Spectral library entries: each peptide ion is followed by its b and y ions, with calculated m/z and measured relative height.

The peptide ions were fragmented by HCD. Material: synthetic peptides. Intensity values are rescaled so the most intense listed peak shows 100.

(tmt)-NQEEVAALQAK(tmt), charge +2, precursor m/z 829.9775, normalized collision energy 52
344.2131	100	b1
376.2757	20	y1
447.3128	13	y2
472.2717	44	b2
575.3714	3	y3
601.3143	45	b3
730.3569	47	b4
829.4253	13	b5
900.4624	8	b6
971.4995	1	b7

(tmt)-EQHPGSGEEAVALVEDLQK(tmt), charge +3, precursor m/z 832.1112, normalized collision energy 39
312.6688	4	b3^2+
359.2128	5	b1
361.1952	1	b4^2+
376.2757	26	y1
389.7059	6	b5^2+
433.2219	5	b6^2+
461.7326	5	b7^2+
487.2714	16	b2
504.3343	19	y2
526.2540	31	b8^2+
590.7752	68	b9^2+
617.4184	19	y3
624.3303	52	b3
626.2938	100	b10^2+
675.8280	31	b11^2+
711.3466	22	b12^2+
732.4453	15	y4
767.8886	1	b13^2+
778.4045	3	b5
861.4879	22	y5
865.4365	1	b6
960.5563	13	y6
1051.5006	2	b8
1073.6404	6	y7
1144.6775	7	y8
1180.5432	2	b9
1243.7460	2	y9
1251.5803	4	b10
1350.6487	2	b11

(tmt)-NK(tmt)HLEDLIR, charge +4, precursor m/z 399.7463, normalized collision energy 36
175.1190	32	y1
280.1815	7	b3^3+
288.2030	12	y2
317.8762	1	b4^3+
344.2131	14	b1
351.2392	100	b2^2+
360.8904	3	b5^3+
399.2327	8	b6^3+
401.2871	35	y3
419.7686	97	b3^2+
476.3106	3	b4^2+
516.3140	31	y4
540.8319	2	b5^2+
598.3454	9	b6^2+
645.3566	31	y5
701.4710	2	b2
758.4407	9	y6

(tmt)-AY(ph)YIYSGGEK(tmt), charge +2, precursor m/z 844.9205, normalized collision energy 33
301.2073	58	b1
376.2757	93	y1
505.3183	16	y2
544.2370	52	b2
562.3398	24	y3
619.3613	56	y4
706.3933	85	y5
707.3003	58	b3
820.3844	82	b4
869.4566	100	y6
982.5406	29	y7
983.4477	43	b5
1070.4797	9	b6
1127.5012	4	b7
1145.6040	24	y8
1184.5227	5	b8
1313.5653	20	b9
1388.6337	14	y9

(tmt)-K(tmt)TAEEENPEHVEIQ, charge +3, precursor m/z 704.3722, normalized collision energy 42
147.0764	9	y1
260.1605	3	y2
294.2177	2	b1^2+
344.7415	3	b2^2+
380.2601	4	b3^2+
444.7814	11	b4^2+
509.3027	18	b5^2+
573.8240	38	b6^2+
587.4281	3	b1
630.8455	100	b7^2+
679.3718	8	b8^2+
743.8931	29	b9^2+
888.5555	2	b4
1017.5981	2	b5
1146.6406	3	b6
1260.6836	5	b7

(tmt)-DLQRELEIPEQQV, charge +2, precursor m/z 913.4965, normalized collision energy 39
118.0863	9	y1
246.1448	9	y2
345.1971	48	b1
374.2034	4	y3
458.2812	16	b2
492.7874	13	b6^2+
557.3087	100	b7^2+
586.3398	17	b3
600.2988	6	y5
613.8508	16	b8^2+
662.3771	10	b9^2+
726.8984	15	b10^2+
742.4409	7	b4
790.9277	6	b11^2+
854.9570	2	b12^2+
871.4835	5	b5
984.5676	5	b6
1113.6101	46	b7
1226.6942	8	b8
1452.7896	5	b10
1481.7958	3	y12
1580.8481	1	b11

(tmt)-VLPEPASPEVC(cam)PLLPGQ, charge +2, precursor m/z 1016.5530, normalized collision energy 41
147.0764	44	y1
204.0979	59	y2
301.1506	84	y3
329.2386	71	b1
414.2347	5	y4
442.3227	100	b2
539.3754	4	b3
668.4180	68	b4
765.4708	4	b5
836.5079	21	b6
923.5400	36	b7
1020.5927	1	b8
1149.6353	11	b9
1248.7037	4	b10
1408.7344	2	b11

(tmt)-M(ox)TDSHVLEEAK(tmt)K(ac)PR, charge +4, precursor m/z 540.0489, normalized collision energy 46
175.1190	24	y1
272.1717	39	y2
400.2712	5	y4^2+
409.1892	16	b5^2+
435.7898	35	y5^2+
442.2773	15	y3
458.7234	2	b6^2+
478.2533	4	b2
493.2945	4	y10^3+
500.3111	31	y6^2+
515.2654	2	b7^2+
560.6475	1	y12^3+
564.8323	43	y7^2+
593.2802	44	b3
621.3744	100	y8^2+
670.9086	48	y9^2+
680.3123	44	b4
739.4380	3	y10^2+
799.5352	2	y4
817.3712	2	b5
870.5723	5	y5
999.6149	3	y6
1128.6575	6	y7
1241.7415	2	y8

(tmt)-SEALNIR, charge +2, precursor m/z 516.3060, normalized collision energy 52
175.1190	97	y1
288.2030	12	y2
317.2022	23	b1
402.2459	6	y3
446.2448	100	b2
515.3300	4	y4
517.2819	96	b3
586.3671	10	y5
630.3660	24	b4
715.4097	2	y6
744.4089	9	b5

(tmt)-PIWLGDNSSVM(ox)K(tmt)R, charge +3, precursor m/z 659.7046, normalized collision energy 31
175.1190	18	y1
266.6920	8	y2^2+
327.2230	1	b1
389.7440	1	y4^2+
433.2600	2	y5^2+
440.3070	29	b2
476.7760	5	y6^2+
533.7975	100	y7^2+
591.3109	6	y8^2+
619.8217	14	y9^2+
626.3864	22	b3
676.3637	14	y10^2+
739.4704	13	b4
769.4034	19	y11^2+
796.4919	3	b5
825.9454	4	y12^2+
901.9974	8	b12^2+
911.5188	67	b6
1025.5618	3	b7
1066.5876	2	y7
1199.6259	2	b9
1238.6361	1	y9

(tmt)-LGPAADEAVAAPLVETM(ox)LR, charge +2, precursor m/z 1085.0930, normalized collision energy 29
175.1190	2	y1
343.2543	8	b1
400.2757	6	b2
536.2861	2	y4
568.3656	2	b4
639.4027	3	b5
754.4297	9	b6
883.4723	3	b7
954.5094	4	b8
974.5339	3	y8
1045.5710	2	y9
1053.5778	100	b9
1116.6082	3	y10
1124.6149	5	b10
1195.6520	9	b11
1215.6765	2	y11
1286.7137	1	y12
1405.7888	1	b13
1415.7562	3	y13
1504.8573	2	b14
1530.7832	2	y14
1633.8999	2	b15
1769.9102	1	y17
1826.9316	3	y18